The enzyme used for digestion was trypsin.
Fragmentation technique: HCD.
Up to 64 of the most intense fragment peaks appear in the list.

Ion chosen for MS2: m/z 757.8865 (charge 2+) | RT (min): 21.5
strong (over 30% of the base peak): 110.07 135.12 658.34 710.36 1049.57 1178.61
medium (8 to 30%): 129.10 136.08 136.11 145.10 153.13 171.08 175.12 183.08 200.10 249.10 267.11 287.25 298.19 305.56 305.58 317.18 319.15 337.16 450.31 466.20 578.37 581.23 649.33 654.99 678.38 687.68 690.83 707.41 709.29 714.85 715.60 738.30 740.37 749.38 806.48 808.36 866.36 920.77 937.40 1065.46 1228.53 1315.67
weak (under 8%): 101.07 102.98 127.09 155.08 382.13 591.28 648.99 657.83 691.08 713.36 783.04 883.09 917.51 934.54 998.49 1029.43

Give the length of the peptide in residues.
Residue count: 12.

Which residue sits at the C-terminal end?
Residue: lysine (K).

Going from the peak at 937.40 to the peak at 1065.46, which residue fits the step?
The gap equals 128.06 and corresponds to glutamine (Q), which has a residue mass of 128.06.

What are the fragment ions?
y10^2 = 658.34, y1-H2O = 135.12, H immonium = 110.07, y9 = 1178.61, y8 = 1049.57, b3 = 337.16, y10 = 1315.67, y2 = 287.25, b2 = 200.10, y3 = 450.31, y1 = 153.13, b3-H2O = 319.15, internal-HE = 267.11, internal-YK[Label:13C(6)] = 298.19, y4 = 578.37, b9 = 1065.46, y5 = 707.41, Y immonium = 136.08, b7 = 808.36, b2-NH3 = 183.08, b4 = 466.20, y10-H2O^2 = 649.33, internal-HE-H2O = 249.10, y1-NH3 = 136.11, y6 = 806.48, parent-NH3^2 = 749.38, b8 = 937.40, b6 = 709.29, b10 = 1228.53, b5 = 581.23, internal-HED = 382.13, y11-H2O^2 = 713.36, y7 = 934.54, Q immonium = 101.07, y7-NH3 = 917.51

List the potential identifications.
AQHEDQVEQYK[Label:13C(6)]K[Label:13C(6)]
Conf.: 99%

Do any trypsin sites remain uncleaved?
Count: 0.